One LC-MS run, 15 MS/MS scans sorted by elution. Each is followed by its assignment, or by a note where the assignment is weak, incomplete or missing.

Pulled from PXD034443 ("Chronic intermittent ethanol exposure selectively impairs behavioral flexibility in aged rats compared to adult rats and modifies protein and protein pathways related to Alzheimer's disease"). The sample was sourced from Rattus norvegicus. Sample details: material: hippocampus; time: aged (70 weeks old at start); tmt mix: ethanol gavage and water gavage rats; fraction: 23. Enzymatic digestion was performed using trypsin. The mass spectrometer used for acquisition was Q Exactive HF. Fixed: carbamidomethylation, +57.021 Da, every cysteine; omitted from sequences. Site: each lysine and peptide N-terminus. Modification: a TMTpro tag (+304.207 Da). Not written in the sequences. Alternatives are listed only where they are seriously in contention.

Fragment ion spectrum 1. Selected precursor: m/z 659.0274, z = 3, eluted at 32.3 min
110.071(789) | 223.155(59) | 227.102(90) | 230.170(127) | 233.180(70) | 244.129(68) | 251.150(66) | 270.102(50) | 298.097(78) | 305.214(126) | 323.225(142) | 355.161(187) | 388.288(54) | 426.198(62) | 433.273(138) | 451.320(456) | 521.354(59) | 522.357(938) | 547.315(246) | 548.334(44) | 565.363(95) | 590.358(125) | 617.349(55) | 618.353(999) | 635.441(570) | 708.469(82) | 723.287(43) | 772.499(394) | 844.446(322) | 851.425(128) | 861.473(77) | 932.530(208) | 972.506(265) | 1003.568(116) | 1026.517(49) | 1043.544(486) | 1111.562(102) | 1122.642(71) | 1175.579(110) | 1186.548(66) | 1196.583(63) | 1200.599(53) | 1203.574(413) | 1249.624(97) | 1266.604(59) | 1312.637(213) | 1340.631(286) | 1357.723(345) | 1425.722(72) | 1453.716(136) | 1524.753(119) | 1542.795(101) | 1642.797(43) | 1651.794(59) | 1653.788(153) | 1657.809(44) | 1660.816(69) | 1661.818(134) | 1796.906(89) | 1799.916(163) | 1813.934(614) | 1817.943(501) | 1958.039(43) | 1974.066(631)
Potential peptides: {"QNAPEQACHLAK": 0.99}
What each peak is:
- 451.320: y1+
- 522.357: y2+
- 635.441: y3+
- 772.499: y4+
- 932.530: y5+
- 1003.568: y6+
- 1357.723: y9+
- 1542.795: y11+
- 433.273: b1+
- 547.315: b2+
- 618.353: b3+
- 844.446: b5+
- 972.506: b6+
- 1043.544: b7+
- 1203.574: b8+
- 1340.631: b9+
- 1453.716: b10+
- 1524.753: b11+
- 1026.517: b7-NH3+
- 1186.548: b8-NH3+
- 590.358: a3+
- 1175.579: a8+
- 1312.637: a9+
- 1425.722: a10+
- 223.155: int HL-CO
- 227.102: int PE
- 251.150: int HL
- 270.102: int CH-CO
- 298.097: int CH
- 355.161: int PEQ
- 426.198: int APEQ
- 723.287: int PEQACH
- 110.071: immonium H
- 305.214: tag ion

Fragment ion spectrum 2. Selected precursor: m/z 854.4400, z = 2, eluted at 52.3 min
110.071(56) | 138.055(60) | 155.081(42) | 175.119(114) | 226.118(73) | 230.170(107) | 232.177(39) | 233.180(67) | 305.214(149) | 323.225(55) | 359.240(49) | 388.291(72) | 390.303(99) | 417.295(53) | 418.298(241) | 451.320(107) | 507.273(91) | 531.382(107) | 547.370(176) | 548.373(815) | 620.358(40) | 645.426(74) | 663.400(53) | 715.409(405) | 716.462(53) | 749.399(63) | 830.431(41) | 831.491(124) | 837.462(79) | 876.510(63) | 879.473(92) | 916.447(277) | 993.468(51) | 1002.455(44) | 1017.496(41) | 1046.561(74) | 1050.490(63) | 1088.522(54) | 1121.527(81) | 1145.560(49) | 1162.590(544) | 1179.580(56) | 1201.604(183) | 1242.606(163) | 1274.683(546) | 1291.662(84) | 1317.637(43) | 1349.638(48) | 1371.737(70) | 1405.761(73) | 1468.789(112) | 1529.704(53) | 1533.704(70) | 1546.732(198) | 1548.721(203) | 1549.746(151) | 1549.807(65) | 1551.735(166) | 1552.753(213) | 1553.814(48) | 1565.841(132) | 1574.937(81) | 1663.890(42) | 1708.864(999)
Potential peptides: {"SDIEEN(+0.98)GAVEIAR": 0.90}
What each peak is:
- 175.119: y1+
- 359.240: y3+
- 715.409: y7+
- 830.431: y8+
- 1088.522: y10+
- 1201.604: y11+
- 507.273: b2+
- 620.358: b3+
- 749.399: b4+
- 993.468: b6+
- 1050.490: b7+
- 1121.527: b8+
- 1349.638: b10+
- 305.214: tag ion

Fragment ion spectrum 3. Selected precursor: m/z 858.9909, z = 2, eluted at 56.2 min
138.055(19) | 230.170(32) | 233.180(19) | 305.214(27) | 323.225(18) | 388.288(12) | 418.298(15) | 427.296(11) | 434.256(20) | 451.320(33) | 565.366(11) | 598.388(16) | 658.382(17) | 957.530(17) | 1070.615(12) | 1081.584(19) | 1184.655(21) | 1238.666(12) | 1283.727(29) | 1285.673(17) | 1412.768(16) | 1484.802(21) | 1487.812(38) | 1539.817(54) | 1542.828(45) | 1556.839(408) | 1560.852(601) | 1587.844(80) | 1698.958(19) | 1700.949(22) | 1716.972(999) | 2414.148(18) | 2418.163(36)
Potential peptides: {"EVNLAVENAK and a sodium ion in place of a proton (+21.982 Da), position not fixed by the fragments": 0.40}
What each peak is:
- 451.320: y1+
- 957.530: y6+
- 1070.615: y7+
- 1184.655: y8+
- 1283.727: y9+
- 434.256: b1+
- 1081.584: b7+
- 1716.972: prec+
- 305.214: tag ion

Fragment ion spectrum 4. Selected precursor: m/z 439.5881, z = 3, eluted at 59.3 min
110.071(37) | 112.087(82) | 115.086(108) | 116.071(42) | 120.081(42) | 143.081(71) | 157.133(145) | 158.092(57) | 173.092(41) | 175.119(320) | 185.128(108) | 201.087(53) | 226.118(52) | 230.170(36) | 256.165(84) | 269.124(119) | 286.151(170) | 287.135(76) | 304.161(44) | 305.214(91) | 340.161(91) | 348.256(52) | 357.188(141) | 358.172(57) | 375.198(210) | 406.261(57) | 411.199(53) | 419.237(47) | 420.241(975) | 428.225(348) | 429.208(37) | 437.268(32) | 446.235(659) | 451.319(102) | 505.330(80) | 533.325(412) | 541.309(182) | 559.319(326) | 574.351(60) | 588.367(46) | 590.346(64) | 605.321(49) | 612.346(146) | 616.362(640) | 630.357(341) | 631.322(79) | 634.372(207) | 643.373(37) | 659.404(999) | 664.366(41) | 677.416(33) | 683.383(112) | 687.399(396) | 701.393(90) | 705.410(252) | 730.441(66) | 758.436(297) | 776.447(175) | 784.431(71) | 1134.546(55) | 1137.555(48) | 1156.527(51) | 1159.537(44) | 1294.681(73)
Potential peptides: {"DIT(-18.01)AALAAER": 0.20, "DITAALAAE(-18.01)R": 0.15}
Localization is not certain.
What each peak is under the best match:
- 175.119: y1+
- 304.161: y2+
- 375.198: y3+
- 446.235: y4+
- 559.319: y5+
- 630.357: y6+
- 701.393: y7+
- 784.431: y8+
- 420.241: b1+
- 533.325: b2+
- 616.362: b3+
- 687.399: b4+
- 758.436: b5+
- 158.092: y1-NH3+
- 286.151: y2-H2O+
- 287.135: y2-NH3+
- 357.188: y3-H2O+
- 358.172: y3-NH3+
- 428.225: y4-H2O+
- 429.208: y4-NH3+
- 541.309: y5-H2O+
- 612.346: y6-H2O+
- 683.383: y7-H2O+
- 505.330: a2+
- 588.367: a3+
- 659.404: a4+
- 730.441: a5+
- 115.086: int AA-CO
- 143.081: int AA
- 157.133: int AL-CO
- 173.092: int AE-CO
- 185.128: int AL
- 201.087: int AE
- 226.118: int T(-18.01)AA
- 256.165: int AAL
- 112.087: immonium R-NH3
- 305.214: tag ion

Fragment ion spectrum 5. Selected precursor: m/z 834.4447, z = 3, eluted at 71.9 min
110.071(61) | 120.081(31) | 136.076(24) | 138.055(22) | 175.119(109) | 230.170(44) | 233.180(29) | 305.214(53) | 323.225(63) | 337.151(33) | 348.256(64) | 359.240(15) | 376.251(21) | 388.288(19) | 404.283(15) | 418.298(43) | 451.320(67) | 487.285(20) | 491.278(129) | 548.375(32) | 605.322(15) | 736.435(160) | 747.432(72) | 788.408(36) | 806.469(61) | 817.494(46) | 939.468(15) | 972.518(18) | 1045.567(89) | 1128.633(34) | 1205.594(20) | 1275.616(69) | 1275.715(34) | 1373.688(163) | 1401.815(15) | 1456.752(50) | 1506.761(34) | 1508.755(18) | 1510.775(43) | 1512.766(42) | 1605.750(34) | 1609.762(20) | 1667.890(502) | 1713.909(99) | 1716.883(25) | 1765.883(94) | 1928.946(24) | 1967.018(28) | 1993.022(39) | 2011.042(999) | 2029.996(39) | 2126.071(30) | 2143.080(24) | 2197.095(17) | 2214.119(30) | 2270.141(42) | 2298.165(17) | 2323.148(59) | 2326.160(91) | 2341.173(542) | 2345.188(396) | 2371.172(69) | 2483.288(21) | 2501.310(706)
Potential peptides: {"ADPAEALRPACPPDYTLALR": 0.99}
What each peak is:
- 175.119: y1+
- 359.240: y3+
- 736.435: y6+
- 1045.567: y9+
- 1205.594: y10+
- 1373.688: y12+
- 1713.909: y15+
- 2011.042: y18+
- 2126.071: y19+
- 376.251: b1+
- 491.278: b2+
- 788.408: b5+
- 1128.633: b8+
- 1456.752: b11+
- 1765.883: b14+
- 1928.946: b15+
- 2029.996: b16+
- 2143.080: b17+
- 2214.119: b18+
- 1512.766: y13-NH3+
- 1993.022: y18-H2O+
- 2197.095: b18-NH3+
- 348.256: a1+
- 2501.310: prec+
- 136.076: immonium Y
- 305.214: tag ion

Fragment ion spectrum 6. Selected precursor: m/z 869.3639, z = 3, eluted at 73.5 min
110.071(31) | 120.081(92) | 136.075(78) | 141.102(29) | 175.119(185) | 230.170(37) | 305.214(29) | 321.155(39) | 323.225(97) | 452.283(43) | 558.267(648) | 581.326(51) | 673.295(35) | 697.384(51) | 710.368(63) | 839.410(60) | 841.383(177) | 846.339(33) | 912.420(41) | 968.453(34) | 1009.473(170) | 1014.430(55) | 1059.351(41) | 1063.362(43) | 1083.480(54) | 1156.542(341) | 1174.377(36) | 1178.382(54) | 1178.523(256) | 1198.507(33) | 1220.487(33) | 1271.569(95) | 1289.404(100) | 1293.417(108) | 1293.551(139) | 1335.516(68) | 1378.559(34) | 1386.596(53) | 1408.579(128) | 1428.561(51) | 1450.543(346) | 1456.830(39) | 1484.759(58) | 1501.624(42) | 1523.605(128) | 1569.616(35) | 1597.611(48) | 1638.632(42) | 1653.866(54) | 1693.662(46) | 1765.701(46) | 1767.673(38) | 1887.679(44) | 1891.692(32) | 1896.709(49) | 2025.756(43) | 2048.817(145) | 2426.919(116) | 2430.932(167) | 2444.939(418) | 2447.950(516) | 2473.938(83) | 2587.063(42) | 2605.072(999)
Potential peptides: {"FEEEEDDDDFPAPADGYYR plus a sodium ion in place of a proton (+21.982 Da), site not determined": 0.90}
What each peak is:
- 175.119: y1+
- 558.267: y4+
- 673.295: y5+
- 841.383: y7+
- 912.420: y8+
- 1009.473: y9+
- 1156.542: y10+
- 1271.569: y11+
- 1408.579: y12+
- 1523.605: y13+
- 1638.632: y14+
- 1767.673: y15+
- 1896.709: y16+
- 2025.756: y17+
- 452.283: b1+
- 581.326: b2+
- 710.368: b3+
- 839.410: b4+
- 968.453: b5+
- 1083.480: b6+
- 1198.507: b7+
- 1335.516: b8+
- 1450.543: b9+
- 1597.611: b10+
- 1765.701: b12+
- 2048.817: b15+
- 321.155: y2-NH3+
- 1569.616: a10+
- 120.081: immonium F
- 136.075: immonium Y
- 305.214: tag ion

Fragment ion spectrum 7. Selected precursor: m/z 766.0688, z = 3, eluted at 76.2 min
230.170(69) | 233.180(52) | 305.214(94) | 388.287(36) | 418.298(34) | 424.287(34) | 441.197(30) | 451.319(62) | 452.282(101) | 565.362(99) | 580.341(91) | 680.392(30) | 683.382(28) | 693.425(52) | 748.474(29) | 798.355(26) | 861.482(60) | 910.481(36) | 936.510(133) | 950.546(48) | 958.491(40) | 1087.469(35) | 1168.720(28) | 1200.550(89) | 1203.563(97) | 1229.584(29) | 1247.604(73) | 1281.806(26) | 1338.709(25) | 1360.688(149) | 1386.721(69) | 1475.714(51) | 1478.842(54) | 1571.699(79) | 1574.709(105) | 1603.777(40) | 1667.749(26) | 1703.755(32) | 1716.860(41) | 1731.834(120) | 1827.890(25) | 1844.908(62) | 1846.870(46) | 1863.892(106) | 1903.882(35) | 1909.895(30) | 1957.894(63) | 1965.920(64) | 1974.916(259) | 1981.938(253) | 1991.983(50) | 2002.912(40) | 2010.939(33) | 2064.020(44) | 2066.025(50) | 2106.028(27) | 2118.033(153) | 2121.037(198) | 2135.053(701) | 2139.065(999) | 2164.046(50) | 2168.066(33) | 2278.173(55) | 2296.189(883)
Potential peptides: {"FQIQDISVETEDNK + a sodium ion in place of a proton (+21.982 Da) (site open)": 0.90}
What each peak is:
- 451.319: y1+
- 565.362: y2+
- 680.392: y3+
- 910.481: y5+
- 1247.604: y8+
- 1360.688: y9+
- 1475.714: y10+
- 1603.777: y11+
- 1716.860: y12+
- 1844.908: y13+
- 452.282: b1+
- 580.341: b2+
- 693.425: b3+
- 936.510: b5+
- 1386.721: b9+
- 1731.834: b12+
- 1229.584: y8-H2O+
- 424.287: a1+
- 2296.189: prec+
- 305.214: tag ion

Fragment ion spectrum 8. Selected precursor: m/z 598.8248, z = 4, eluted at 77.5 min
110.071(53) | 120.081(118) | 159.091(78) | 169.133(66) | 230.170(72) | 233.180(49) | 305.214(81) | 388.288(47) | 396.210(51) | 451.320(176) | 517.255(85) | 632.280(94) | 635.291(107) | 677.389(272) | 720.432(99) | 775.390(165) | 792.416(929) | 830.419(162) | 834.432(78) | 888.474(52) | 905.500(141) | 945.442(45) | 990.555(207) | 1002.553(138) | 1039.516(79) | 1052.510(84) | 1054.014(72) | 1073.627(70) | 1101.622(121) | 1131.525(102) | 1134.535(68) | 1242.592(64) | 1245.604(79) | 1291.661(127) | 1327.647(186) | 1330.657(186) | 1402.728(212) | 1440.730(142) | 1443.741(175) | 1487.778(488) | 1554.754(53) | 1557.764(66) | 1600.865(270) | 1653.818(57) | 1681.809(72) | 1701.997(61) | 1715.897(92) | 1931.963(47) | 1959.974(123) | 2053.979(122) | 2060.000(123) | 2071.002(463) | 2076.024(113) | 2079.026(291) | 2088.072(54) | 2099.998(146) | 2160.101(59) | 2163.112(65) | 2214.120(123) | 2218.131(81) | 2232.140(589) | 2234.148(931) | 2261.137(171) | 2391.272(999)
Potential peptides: {"RTDDIPVWDQEFLK, carrying a sodium ion in place of a proton (+21.982 Da) at an undetermined site": 0.90}
What each peak is:
- 451.320: y1+
- 990.555: y5+
- 1291.661: y7+
- 1487.778: y9+
- 1600.865: y10+
- 1715.897: y11+
- 1931.963: y13+
- 677.389: b3+
- 792.416: b4+
- 905.500: b5+
- 1002.553: b6+
- 1101.622: b7+
- 1402.728: b9+
- 1681.809: b11+
- 775.390: b4-NH3+
- 888.474: b5-NH3+
- 1073.627: a7+
- 1653.818: a11+
- 120.081: immonium F
- 159.091: immonium W
- 305.214: tag ion

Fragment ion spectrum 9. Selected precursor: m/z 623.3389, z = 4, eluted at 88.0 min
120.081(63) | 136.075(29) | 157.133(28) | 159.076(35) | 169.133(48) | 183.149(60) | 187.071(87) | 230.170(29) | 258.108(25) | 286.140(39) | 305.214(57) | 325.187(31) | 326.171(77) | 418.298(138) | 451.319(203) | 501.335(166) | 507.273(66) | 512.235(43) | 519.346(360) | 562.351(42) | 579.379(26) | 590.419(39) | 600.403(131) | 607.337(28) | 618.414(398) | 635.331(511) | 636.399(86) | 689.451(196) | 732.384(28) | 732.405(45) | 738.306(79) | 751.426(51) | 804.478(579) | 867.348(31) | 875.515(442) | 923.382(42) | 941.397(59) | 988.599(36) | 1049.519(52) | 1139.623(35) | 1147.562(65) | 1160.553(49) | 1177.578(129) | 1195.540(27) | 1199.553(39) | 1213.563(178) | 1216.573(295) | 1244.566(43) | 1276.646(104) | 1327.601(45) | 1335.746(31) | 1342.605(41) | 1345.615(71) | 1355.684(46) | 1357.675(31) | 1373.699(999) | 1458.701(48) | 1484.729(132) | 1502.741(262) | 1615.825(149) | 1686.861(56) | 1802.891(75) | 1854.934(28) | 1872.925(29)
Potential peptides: unassigned

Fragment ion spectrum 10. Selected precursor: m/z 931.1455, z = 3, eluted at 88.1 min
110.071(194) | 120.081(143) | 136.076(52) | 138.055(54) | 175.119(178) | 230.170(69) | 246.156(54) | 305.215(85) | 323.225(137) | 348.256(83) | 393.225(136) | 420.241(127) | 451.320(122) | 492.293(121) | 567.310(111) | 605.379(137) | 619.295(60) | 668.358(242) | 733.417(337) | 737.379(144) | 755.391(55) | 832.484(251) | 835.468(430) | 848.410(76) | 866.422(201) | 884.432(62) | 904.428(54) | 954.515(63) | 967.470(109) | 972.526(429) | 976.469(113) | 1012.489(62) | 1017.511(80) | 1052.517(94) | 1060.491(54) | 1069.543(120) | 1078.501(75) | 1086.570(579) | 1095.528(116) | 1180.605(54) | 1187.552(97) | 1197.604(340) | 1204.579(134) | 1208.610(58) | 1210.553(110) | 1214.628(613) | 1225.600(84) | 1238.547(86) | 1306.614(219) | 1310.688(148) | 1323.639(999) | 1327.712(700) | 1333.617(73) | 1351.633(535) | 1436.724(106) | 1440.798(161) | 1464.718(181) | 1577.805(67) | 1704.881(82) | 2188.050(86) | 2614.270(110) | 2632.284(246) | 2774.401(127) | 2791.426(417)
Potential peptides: {"DFTSEQID(-18.01)EILQNHTEIVFAR": 0.45, "DFTSEQIDE(-18.01)ILQNHTEIVFAR": 0.25, "DFTSE(-18.01)QIDEILQNHTEIVFAR": 0.15}
Localization is not certain.
What each peak is under the best match:
- 175.119: y1+
- 246.156: y2+
- 393.225: y3+
- 492.293: y4+
- 605.379: y5+
- 835.468: y7+
- 972.526: y8+
- 1086.570: y9+
- 1214.628: y10+
- 1327.712: y11+
- 1440.798: y12+
- 420.241: b1+
- 567.310: b2+
- 668.358: b3+
- 755.391: b4+
- 884.432: b5+
- 1012.489: b6+
- 1351.633: b9+
- 1464.718: b10+
- 1577.805: b11+
- 1069.543: y9-NH3+
- 1197.604: y10-NH3+
- 1310.688: y11-NH3+
- 737.379: b4-H2O+
- 866.422: b5-H2O+
- 1204.579: b8-H2O+
- 1333.617: b9-H2O+
- 1323.639: a9+
- 1436.724: a10+
- 2791.426: prec+
- 110.071: immonium H
- 120.081: immonium F
- 305.215: tag ion

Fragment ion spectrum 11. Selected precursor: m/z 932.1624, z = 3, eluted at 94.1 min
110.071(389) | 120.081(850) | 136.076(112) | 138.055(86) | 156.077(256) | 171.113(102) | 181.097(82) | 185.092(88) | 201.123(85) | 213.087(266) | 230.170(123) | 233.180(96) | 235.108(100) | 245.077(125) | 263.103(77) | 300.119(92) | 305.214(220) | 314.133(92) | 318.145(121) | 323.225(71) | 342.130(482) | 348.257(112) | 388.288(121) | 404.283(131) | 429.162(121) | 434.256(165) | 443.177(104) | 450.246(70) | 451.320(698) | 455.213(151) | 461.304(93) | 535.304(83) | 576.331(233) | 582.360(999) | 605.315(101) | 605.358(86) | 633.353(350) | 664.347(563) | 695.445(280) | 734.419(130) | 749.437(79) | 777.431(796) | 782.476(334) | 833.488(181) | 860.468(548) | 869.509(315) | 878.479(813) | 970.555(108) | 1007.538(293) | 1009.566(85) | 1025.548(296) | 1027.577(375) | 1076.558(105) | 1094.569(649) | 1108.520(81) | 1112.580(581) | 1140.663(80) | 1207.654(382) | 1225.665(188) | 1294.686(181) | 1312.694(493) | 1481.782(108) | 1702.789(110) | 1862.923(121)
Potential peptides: {"ETELTFSLSPDELGTSSIMK isolated at M+1": 0.99}
What each peak is:
- 451.320: y1+
- 582.360: y2+
- 695.445: y3+
- 782.476: y4+
- 869.509: y5+
- 970.555: y6+
- 1027.577: y7+
- 1140.663: y8+
- 1481.782: y11+
- 434.256: b1+
- 535.304: b2+
- 664.347: b3+
- 777.431: b4+
- 878.479: b5+
- 1025.548: b6+
- 1112.580: b7+
- 1225.665: b8+
- 1312.694: b9+
- 1009.566: y7-H2O+
- 860.468: b5-H2O+
- 1007.538: b6-H2O+
- 1094.569: b7-H2O+
- 1207.654: b8-H2O+
- 1294.686: b9-H2O+
- 749.437: a4+
- 171.113: int LG
- 185.092: int SP
- 201.123: int SL
- 213.087: int PD
- 235.108: int FS
- 245.077: int DE
- 300.119: int SPD
- 342.130: int PDE
- 429.162: int SPDE
- 455.213: int PDEL
- 120.081: immonium F
- 305.214: tag ion

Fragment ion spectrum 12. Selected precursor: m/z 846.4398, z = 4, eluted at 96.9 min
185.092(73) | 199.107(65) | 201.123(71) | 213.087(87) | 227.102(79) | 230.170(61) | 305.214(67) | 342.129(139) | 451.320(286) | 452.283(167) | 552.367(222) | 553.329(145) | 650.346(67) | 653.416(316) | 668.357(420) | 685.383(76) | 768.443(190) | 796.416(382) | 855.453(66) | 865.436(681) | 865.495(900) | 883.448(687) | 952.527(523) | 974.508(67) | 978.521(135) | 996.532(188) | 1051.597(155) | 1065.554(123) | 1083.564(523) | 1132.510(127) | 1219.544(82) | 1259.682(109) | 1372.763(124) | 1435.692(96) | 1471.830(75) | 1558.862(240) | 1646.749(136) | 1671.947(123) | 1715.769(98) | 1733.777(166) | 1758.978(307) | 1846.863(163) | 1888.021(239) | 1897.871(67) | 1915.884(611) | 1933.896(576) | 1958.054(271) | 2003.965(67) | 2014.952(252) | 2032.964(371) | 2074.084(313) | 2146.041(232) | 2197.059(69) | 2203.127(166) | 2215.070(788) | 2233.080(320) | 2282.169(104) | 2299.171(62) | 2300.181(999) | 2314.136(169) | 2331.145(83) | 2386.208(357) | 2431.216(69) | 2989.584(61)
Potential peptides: {"FTDQSLSPEDAESLSVLSVVSPDTTK and a sodium ion in place of a proton (+21.982 Da), position not fixed by the fragments": 0.90}
What each peak is:
- 451.320: y1+
- 552.367: y2+
- 653.416: y3+
- 768.443: y4+
- 865.495: y5+
- 952.527: y6+
- 1051.597: y7+
- 2074.084: y17+
- 2203.127: y18+
- 2300.181: y19+
- 452.283: b1+
- 553.329: b2+
- 668.357: b3+
- 796.416: b4+
- 883.448: b5+
- 996.532: b6+
- 1083.564: b7+
- 1646.749: b12+
- 1733.777: b13+
- 1846.863: b14+
- 1933.896: b15+
- 2032.964: b16+
- 2146.041: b17+
- 2233.080: b18+
- 2431.216: b20+
- 2282.169: y19-H2O+
- 650.346: b3-H2O+
- 865.436: b5-H2O+
- 978.521: b6-H2O+
- 1065.554: b7-H2O+
- 1715.769: b13-H2O+
- 1915.884: b15-H2O+
- 2014.952: b16-H2O+
- 2215.070: b18-H2O+
- 2314.136: b19-H2O+
- 855.453: a5+
- 185.092: int SP
- 199.107: int PE-CO
- 201.123: int SL
- 213.087: int PD
- 227.102: int PE
- 305.214: tag ion

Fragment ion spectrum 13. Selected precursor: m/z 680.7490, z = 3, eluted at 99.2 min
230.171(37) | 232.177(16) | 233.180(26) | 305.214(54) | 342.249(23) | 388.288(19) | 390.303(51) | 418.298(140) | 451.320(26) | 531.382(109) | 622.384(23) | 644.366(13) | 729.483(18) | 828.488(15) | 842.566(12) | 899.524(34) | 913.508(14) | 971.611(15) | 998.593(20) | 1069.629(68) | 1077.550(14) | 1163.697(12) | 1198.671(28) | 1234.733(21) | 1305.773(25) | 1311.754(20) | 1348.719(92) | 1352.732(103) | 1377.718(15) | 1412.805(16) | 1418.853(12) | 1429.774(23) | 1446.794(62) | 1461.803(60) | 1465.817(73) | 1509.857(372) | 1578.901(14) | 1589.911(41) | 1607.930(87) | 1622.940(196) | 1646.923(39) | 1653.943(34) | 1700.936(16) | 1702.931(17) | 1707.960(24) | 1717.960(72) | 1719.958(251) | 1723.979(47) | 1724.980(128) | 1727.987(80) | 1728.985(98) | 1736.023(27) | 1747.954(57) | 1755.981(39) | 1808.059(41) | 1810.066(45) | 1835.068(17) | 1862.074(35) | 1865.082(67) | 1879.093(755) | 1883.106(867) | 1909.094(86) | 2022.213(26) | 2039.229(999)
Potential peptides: none found

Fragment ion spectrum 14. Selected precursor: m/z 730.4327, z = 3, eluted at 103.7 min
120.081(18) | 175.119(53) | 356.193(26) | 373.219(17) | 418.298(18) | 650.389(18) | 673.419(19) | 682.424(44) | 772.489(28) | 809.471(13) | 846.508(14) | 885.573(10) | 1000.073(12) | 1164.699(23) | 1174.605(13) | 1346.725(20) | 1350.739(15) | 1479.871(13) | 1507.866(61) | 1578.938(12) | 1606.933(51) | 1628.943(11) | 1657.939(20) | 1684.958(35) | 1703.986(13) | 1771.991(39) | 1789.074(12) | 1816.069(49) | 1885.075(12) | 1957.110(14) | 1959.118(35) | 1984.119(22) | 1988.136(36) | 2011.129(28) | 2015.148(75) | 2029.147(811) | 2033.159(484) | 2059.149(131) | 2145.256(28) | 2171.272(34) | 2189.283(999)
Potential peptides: {"LSPAVLLSGLTEVPIPTR with a sodium ion in place of a proton (+21.982 Da) (unlocalised)": 0.40}
What each peak is:
- 175.119: y1+
- 373.219: y3+
- 682.424: y6+
- 1684.958: y16+
- 1771.991: y17+
- 418.298: b1+
- 673.419: b4+
- 772.489: b5+
- 885.573: b6+
- 1507.866: b12+
- 1606.933: b13+
- 1703.986: b14+
- 356.193: y3-NH3+
- 1174.605: y11-NH3+
- 1479.871: a12+
- 1578.938: a13+
- 2189.283: prec+

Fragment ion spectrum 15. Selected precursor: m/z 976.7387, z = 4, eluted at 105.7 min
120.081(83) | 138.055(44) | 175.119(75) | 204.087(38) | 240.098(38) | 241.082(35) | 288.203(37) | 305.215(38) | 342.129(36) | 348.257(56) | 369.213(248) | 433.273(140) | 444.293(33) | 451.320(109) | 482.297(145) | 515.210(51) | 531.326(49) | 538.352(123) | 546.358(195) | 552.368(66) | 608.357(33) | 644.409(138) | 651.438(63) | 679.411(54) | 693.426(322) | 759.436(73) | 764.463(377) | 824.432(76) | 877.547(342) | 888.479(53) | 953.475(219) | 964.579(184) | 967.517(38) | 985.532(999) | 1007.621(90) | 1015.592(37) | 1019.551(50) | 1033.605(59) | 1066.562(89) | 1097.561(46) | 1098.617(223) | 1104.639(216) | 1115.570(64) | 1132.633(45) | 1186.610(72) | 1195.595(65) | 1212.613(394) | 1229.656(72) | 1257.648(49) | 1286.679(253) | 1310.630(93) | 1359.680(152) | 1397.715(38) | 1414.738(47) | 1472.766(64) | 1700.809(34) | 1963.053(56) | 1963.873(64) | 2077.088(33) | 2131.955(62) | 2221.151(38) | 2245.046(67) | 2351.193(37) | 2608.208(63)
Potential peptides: not identified